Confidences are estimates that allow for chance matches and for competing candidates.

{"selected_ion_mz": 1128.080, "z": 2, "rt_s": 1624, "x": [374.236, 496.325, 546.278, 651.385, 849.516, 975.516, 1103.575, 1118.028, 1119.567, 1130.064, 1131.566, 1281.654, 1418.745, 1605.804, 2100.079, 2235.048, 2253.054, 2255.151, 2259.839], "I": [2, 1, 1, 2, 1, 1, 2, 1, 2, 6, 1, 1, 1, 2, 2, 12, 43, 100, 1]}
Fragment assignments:
y10: 975.516
y11: 1103.575
b6: 651.385
p-NH3 2+: 1119.567
p: 2255.151
Top hit: [Carbamidomethyl]-VPVAVQGEDTVQSLTQGDGVAK, doubtful, 25%
Measured neutral mass: 2254.145 Da

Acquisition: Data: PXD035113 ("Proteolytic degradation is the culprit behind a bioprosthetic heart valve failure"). The sample comes from Homo sapiens. enzyme=trypsin. Spectra were acquired on maXis.